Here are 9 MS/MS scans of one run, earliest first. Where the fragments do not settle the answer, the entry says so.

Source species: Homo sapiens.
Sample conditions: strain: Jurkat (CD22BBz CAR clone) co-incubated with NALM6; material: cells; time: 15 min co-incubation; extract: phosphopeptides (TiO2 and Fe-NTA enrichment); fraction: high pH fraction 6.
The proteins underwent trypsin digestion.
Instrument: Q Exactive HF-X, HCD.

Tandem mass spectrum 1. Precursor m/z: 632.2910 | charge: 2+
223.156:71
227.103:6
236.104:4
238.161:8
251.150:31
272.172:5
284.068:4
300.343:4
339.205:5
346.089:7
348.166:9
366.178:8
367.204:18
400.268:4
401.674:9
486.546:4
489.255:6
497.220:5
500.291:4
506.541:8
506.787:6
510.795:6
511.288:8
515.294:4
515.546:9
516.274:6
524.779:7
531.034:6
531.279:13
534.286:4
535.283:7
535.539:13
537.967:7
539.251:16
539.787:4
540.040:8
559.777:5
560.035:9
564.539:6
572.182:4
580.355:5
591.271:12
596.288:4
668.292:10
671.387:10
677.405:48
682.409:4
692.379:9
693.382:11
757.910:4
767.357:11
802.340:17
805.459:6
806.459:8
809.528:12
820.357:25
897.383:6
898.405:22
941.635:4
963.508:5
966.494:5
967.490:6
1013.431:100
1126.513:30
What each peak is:
- y2, 238.161
- y3, 367.204
- y5, 539.251
- y6, 668.292
- y7, 767.357
- y8, 898.405
- y9, 1013.431
- y10, 1126.513
- b2, 251.150
- b3, 366.178
- b4, 497.220
- b5, 596.288
- b8, 897.383
- b3-H2O, 348.166
- a2, 223.156
Call: HIDMVEGDEGR(+6.02) [99%]
Protein match: Hexokinase-2 (HK2, P52789); Precursor neutral mass: 1262.567 Da

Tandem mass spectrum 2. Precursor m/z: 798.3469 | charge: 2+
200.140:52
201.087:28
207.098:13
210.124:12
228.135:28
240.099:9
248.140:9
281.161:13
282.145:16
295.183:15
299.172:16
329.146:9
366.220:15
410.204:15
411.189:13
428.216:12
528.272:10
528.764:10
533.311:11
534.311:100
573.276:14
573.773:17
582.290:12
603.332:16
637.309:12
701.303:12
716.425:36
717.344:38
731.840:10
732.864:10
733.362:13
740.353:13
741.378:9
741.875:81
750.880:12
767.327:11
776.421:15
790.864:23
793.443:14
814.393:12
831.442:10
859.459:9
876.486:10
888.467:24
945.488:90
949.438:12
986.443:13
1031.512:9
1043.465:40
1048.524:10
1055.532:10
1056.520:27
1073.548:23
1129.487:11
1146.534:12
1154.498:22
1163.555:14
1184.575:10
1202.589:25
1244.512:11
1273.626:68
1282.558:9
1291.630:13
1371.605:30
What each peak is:
- y2, 207.098
- b6, 793.443
- b4-NH3, 534.311
- b6-NH3, 776.421
- b7-H3PO4, 876.486
- b9-H3PO4, 1048.524
- b9-NH3, 1129.487
- b10-H3PO4, 1163.555
- b10-NH3, 1244.512
- b10-H3PO4++, 582.290
- b11-H3PO4, 1291.630
- b11-H2O, 1371.605
- a2, 248.140
Call: QFLR(+6.02)QNT(+79.97)GDDQTS [90%]
Protein match: Golgi apparatus membrane protein TVP23 homolog B (TVP23B, Q9NYZ1); Precursor neutral mass: 1594.679 Da

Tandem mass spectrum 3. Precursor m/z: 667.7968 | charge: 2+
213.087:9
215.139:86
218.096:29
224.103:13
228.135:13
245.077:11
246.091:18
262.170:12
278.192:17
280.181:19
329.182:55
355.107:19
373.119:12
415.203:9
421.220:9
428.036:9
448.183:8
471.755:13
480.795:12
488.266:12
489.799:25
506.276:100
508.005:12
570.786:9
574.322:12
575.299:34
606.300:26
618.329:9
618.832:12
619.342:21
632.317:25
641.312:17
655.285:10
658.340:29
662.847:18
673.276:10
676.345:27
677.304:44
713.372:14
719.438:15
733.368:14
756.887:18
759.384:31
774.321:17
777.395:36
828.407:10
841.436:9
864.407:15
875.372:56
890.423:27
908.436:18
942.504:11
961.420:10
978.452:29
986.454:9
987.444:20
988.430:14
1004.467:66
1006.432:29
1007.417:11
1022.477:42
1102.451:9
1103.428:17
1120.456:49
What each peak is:
- y2, 280.181
- y4, 506.276
- y5, 673.276
- y6, 774.321
- y7, 875.372
- y9, 1120.456
- b2, 215.139
- b3, 329.182
- y2-H2O, 262.170
- y4-H2O, 488.266
- y5-H3PO4, 575.299
- y6-H3PO4, 676.345
- y7-H3PO4, 777.395
- y8-H3PO4, 908.436
- y9-H3PO4, 1022.477
- y9-H2O, 1102.451
- y9-NH3, 1103.428
- internal NM-CO, 218.096
- internal LN, 228.135
- internal NM, 246.091
- internal NMTT, 448.183
Call: TLNMTTS(+79.97)PEEK(+4.03) [99%]
Protein match: GMP synthase [glutamine-hydrolyzing] (GMPS, P49915); Precursor neutral mass: 1333.579 Da

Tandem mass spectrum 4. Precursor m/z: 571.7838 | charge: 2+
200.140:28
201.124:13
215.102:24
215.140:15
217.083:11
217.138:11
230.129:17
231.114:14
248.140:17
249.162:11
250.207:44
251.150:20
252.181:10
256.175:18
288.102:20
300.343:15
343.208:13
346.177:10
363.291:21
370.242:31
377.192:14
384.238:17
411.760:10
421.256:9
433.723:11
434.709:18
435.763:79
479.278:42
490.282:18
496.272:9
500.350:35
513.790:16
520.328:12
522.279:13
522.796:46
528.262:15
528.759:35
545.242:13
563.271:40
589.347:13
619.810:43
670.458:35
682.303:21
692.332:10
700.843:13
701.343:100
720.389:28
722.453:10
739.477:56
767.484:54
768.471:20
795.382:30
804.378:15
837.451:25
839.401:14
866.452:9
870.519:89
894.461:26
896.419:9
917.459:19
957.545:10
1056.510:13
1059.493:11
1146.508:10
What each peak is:
- y2, 250.207
- y3, 363.291
- y4, 500.350
- y6, 670.458
- y7, 837.451
- y9++, 528.262
- y7-H3PO4, 739.477
- y7-H3PO4++, 370.242
- y8-H3PO4, 870.519
- y8-H3PO4++, 435.763
- y9-H3PO4, 957.545
- y9-H3PO4++, 479.278
- b3-H2O, 288.102
- b6-H3PO4, 545.242
- b7-H3PO4, 682.303
- b8-H3PO4, 795.382
- b9-H3PO4, 894.461
- precursor-H3PO4++, 522.796
- precursor-NH3++, 563.271
- internal LH, 251.150
- internal GLHL, 421.256
Call: SSMS(+79.97)GLHLVK(+4.03) [99%]
Protein match: Acetyl-CoA carboxylase 1 (ACACA, Q13085); Precursor neutral mass: 1141.553 Da

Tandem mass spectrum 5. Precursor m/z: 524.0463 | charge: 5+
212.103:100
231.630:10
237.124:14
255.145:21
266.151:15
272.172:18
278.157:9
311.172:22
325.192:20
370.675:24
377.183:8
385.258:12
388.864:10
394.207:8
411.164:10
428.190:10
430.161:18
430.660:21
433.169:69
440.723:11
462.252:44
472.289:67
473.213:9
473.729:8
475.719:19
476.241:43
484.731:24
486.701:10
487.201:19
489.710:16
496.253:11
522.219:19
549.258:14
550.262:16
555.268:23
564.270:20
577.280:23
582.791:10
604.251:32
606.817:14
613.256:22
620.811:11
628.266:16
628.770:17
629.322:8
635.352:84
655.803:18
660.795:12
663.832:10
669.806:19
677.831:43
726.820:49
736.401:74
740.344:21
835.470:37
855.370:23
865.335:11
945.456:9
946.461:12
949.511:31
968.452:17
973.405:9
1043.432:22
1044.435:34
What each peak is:
- y3, 325.192
- y4, 462.252
- y4++, 231.630
- y5, 577.280
- y6, 740.344
- y6++, 370.675
- y7, 855.370
- y7++, 428.190
- y8, 968.452
- y8++, 484.731
- y10++, 582.791
- y10+++, 388.864
- b2, 278.157
- b10++, 613.256
- b12++, 726.820
- b14+++, 550.262
- b10-H3PO4++, 564.270
- b10-H2O++, 604.251
- b11-H3PO4++, 620.811
- b11-H2O++, 660.795
- b12-H3PO4++, 677.831
- internal NPV, 311.172
Call: R(+6.02)DS(+79.97)FDDR(+6.02)GPSLNPVLDYDHGSR(+6.02) [80%]; or R(+6.02)DSFDDR(+6.02)GPS(+79.97)LNPVLDYDHGSR(+6.02) [10%]
These differ only in where the modification sits.
Protein match: Matrin-3 (MATR3, P43243); Precursor neutral mass: 2615.195 Da

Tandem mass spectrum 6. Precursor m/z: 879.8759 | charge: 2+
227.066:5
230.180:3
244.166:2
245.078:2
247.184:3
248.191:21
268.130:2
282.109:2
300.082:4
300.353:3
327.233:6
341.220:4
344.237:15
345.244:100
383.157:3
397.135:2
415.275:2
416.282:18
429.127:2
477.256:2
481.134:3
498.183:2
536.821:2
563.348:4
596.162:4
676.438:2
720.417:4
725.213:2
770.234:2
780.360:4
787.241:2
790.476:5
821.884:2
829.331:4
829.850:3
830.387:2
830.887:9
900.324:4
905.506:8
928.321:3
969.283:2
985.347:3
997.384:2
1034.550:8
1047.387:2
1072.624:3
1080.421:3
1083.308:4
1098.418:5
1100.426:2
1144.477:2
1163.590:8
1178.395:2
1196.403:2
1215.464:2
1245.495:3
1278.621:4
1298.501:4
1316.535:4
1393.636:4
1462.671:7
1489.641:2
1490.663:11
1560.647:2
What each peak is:
- y2, 248.191
- y3, 345.244
- y4, 416.282
- y5, 563.348
- y6, 676.438
- y7, 790.476
- y8, 905.506
- y9, 1034.550
- y10, 1163.590
- y11, 1278.621
- y12, 1393.636
- y13, 1560.647
- b4, 481.134
- b5, 596.162
- b6, 725.213
- b8, 969.283
- b9, 1083.308
- b10, 1196.403
- y2-H2O, 230.180
- y3-H2O, 327.233
- y13-H3PO4, 1462.671
- y14-H3PO4++, 780.360
- b3-H3PO4, 268.130
- b4-H3PO4, 383.157
- b5-H3PO4, 498.183
- b9-H3PO4, 985.347
- b10-H3PO4, 1098.418
- b10-H2O, 1178.395
- b11-H3PO4, 1245.495
- b12-H3PO4, 1316.535
- precursor-H3PO4++, 830.887
- internal DE-H2O, 227.066
- internal DE, 245.078
Call: TPS(+79.97)DDEEDNLFAPPK(+4.03) [95%]
Precursor neutral mass: 1757.737 Da

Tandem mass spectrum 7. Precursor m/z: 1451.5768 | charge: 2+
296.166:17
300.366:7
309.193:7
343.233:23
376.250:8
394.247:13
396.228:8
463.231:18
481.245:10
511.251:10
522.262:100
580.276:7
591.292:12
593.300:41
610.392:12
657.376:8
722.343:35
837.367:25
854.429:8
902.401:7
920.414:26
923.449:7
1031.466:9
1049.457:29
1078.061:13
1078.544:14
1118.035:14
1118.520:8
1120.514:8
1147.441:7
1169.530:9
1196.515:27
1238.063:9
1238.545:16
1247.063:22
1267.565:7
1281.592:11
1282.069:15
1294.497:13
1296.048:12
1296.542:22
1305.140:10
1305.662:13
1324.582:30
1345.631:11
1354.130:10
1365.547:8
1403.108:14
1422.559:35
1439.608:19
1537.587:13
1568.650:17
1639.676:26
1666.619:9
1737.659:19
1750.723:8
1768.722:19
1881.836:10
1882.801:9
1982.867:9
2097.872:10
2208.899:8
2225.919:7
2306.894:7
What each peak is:
- y2, 296.166
- y4, 522.262
- y5, 593.300
- y6, 722.343
- y7, 837.367
- y9, 1147.441
- y10, 1294.497
- y12, 1422.559
- y14, 1666.619
- y15, 1737.659
- y23++, 1296.048
- b13, 1365.547
- b15, 1537.587
- y8-H3PO4, 920.414
- y9-H3PO4, 1049.457
- y10-H3PO4, 1196.515
- y12-H3PO4, 1324.582
- y14-H3PO4, 1568.650
- y15-H3PO4, 1639.676
- y16-H3PO4, 1768.722
- y17-H3PO4, 1881.836
- y18-H3PO4, 1982.867
- y19-H3PO4, 2097.872
- y20-H3PO4, 2225.919
- y20-NH3, 2306.894
- y23-H3PO4++, 1247.063
- b6-H3PO4, 481.245
- b13-H3PO4, 1267.565
- b15-H3PO4, 1439.608
- internal PGIQ, 396.228
- internal PGIQD, 511.251
- y23++ iso1, 1296.542
Call: GSS(+79.97)PGIQDTLEAEDGAFET(+79.97)DEAPEDR(+6.02) [80%]; or GS(+79.97)SPGIQDTLEAEDGAFET(+79.97)DEAPEDR(+6.02) [15%]
These differ only in where the modification sits.
Protein match: WD repeat-containing protein 3 (WDR3, Q9UNX4); Precursor neutral mass: 2901.139 Da

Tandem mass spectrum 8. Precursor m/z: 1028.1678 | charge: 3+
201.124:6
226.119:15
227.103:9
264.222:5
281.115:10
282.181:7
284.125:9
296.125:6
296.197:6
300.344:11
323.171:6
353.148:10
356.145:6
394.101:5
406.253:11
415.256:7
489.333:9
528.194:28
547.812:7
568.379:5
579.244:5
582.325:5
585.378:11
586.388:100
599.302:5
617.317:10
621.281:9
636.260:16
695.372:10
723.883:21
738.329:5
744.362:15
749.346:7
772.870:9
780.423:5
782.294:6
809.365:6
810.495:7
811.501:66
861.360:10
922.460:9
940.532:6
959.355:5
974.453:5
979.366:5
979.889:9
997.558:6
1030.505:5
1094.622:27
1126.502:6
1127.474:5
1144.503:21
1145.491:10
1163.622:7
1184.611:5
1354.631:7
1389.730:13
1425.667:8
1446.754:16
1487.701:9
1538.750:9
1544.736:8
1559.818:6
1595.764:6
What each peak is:
- y2, 264.222
- y4, 489.333
- y5, 586.388
- y7, 811.501
- y7++, 406.253
- y8, 940.532
- y9, 997.558
- y10, 1094.622
- y10++, 547.812
- y13, 1487.701
- y13++, 744.362
- y14, 1544.736
- y14++, 772.870
- b2, 201.124
- b4, 415.256
- b6, 617.317
- b11, 1144.503
- b13, 1354.631
- b14, 1425.667
- b15, 1538.750
- b16, 1595.764
- y11-H3PO4, 1163.622
- y11-H3PO4++, 582.325
- y13-H3PO4, 1389.730
- y13-H3PO4++, 695.372
- y14-H3PO4, 1446.754
- y14-H3PO4++, 723.883
- y15-H3PO4, 1559.818
- y15-H3PO4++, 780.423
- y23-H3PO4++, 1184.611
- b3-H2O, 296.197
- b6-H2O, 599.302
- b11-H2O, 1126.502
- internal PQ, 226.119
- internal PE, 227.103
- internal PLA, 282.181
- internal GPE, 284.125
- internal PQP, 323.171
- internal PEE, 356.145
- internal PES(+79.97), 394.101
- internal PEEGD, 528.194
Call: LSLTSDPEEGDPLALGPES(+79.97)PGEPQPPQLK(+4.03) [99%]
Protein match: FK506-binding protein 15 (FKBP15, Q5T1M5); Precursor neutral mass: 3081.482 Da

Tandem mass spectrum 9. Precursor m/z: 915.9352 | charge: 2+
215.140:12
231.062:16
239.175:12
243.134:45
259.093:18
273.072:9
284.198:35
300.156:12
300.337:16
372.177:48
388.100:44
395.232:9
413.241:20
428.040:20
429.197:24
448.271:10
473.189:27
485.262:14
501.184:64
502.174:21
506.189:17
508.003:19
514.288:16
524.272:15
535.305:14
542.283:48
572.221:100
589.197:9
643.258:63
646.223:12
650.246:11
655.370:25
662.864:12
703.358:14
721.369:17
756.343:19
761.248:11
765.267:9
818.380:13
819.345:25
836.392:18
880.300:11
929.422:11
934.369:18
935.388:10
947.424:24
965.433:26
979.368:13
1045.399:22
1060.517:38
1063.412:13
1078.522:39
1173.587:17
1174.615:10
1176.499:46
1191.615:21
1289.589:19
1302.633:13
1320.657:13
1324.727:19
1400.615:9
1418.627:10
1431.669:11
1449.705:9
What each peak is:
- y7, 819.345
- y8, 934.369
- y9, 1063.412
- y10, 1176.499
- y11, 1289.589
- y12, 1418.627
- b3, 284.198
- b4, 413.241
- b5, 542.283
- b6, 655.370
- y4-H3PO4, 448.271
- y5-H3PO4, 535.305
- y7-H3PO4, 721.369
- y8-H3PO4, 836.392
- y9-H3PO4, 965.433
- y9-H2O, 1045.399
- y10-H3PO4, 1078.522
- y11-H3PO4, 1191.615
- y12-H3PO4, 1320.657
- y12-H2O, 1400.615
- y13-H3PO4, 1449.705
- b4-H2O, 395.232
- b5-H2O, 524.272
- a5, 514.288
- internal IEE, 372.177
- internal IIEE, 485.262
Call: GIIEEIIEDGESS(+79.97)EVK(+4.03) [85%]; or GIIEEIIEDGES(+79.97)SEVK(+4.03) [15%]
These differ only in where the modification sits.
Protein match: DNA nucleotidylexotransferase (DNTT, P04053); Precursor neutral mass: 1829.856 Da